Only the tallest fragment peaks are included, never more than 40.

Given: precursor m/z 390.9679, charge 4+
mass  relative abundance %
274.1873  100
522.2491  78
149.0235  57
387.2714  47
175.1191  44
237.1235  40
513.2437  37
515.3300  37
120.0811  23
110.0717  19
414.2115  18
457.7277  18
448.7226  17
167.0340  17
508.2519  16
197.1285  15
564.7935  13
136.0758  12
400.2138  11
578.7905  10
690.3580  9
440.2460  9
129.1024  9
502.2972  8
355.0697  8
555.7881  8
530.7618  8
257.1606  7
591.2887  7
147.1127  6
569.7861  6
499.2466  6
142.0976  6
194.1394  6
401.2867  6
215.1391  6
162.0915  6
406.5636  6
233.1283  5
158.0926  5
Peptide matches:
#1 ELTHQVHSEILVR (prob. 0.90)
Precursor mass error: +0.3 ppm
Matched intensity: 51%
Cleavages seen: 5 of 12
Measured neutral mass: 1559.842 Da
Order taken from the database: E1-L2, H4-I10
Peak assignments:
ion	m/z
y(1)	175.1191
y(2)	274.1873
y(3)	387.2714
y(3)++	194.1394
y(10)+++	406.5636
y(11)+++	440.2460
y(1)-NH3	158.0926
y(2)-NH3	257.1606
b(5)-H2O	591.2887
b(6)-H2O	690.3580
b(7)-H2O++	414.2115
b(8)-H2O++	457.7277
b(9)-H2O++	522.2491
b(10)-H2O++	578.7905
a(2)	215.1391
immonium H	110.0717

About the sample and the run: The sample derives from Drosophila melanogaster. Experimental condition: strain: S2R+; material: cells; genotype: control knockdown (lacZ dsRNA). The digesting enzyme was trypsin. Setup: Q Exactive Plus, HCD.